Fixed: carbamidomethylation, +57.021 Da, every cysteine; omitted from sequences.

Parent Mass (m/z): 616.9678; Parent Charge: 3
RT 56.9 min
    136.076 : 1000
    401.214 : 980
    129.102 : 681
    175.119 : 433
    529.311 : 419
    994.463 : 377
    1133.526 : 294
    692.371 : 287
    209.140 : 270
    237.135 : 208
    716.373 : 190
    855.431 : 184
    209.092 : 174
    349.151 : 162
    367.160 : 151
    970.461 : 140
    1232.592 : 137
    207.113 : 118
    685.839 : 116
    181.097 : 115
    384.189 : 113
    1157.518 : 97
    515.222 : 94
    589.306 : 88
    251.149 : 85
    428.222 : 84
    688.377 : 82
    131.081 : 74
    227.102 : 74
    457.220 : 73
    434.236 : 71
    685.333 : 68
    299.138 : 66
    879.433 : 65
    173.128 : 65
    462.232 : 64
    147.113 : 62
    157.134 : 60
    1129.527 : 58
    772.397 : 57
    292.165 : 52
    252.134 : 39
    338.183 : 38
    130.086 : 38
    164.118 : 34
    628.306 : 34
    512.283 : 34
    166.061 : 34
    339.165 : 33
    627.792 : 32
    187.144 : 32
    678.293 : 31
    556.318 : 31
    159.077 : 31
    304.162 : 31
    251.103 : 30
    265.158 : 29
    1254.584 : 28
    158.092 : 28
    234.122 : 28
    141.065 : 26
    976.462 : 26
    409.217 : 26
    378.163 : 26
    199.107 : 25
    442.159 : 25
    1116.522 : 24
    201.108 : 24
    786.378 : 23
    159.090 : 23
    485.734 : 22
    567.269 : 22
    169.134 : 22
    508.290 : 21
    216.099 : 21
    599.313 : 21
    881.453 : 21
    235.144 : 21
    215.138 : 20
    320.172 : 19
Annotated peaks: 131.081 a2, 141.065 b2-H2O, 159.077 b2, 216.099 b3, 599.313 y6-H2O, 628.306 b7, 855.431 b9, 879.433 y8, 970.461 b10, 994.463 y9
Possible peptides: {"ASGQVQGLNDFDGSVNIQ": "speculative"}
Precursor neutral mass: 1847.882 Da

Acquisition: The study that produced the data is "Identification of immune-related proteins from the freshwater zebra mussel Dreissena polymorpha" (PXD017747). Taxonomy: Dreissena polymorpha. enzyme=trypsin. The experiment used Q Exactive HF as its mass spectrometer.